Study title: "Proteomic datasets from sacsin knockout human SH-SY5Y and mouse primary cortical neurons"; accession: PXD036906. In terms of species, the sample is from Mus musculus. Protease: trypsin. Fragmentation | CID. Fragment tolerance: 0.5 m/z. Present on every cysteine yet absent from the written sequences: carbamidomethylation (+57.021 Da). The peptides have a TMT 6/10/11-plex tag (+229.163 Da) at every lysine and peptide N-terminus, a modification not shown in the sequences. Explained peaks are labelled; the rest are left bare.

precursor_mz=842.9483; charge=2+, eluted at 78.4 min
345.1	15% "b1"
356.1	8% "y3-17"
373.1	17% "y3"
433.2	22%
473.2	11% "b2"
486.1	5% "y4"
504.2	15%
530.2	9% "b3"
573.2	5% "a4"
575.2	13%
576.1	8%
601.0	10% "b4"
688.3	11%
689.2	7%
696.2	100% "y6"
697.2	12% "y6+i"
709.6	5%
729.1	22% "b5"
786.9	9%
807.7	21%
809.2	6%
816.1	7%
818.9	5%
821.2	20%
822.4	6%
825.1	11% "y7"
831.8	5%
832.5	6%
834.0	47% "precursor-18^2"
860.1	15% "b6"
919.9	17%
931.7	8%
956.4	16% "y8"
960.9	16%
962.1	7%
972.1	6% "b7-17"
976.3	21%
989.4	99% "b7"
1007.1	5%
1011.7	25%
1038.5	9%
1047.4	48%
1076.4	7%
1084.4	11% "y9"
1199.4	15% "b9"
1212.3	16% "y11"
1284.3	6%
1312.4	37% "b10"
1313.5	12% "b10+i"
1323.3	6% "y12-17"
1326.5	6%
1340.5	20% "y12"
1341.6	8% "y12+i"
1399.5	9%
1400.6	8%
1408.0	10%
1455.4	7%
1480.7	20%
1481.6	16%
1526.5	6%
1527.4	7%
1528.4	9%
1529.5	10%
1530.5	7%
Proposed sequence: DQGAQMEPLLPTR - confident, 99%
Modified residues: only the fixed ones
Elemental formula: C69[13C]4H122N19[15N]O23S
Monoisotopic mass: 1683.8817 Da
Matched intensity: 54%
Bond coverage: 9 of 12
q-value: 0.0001
Species: Mus musculus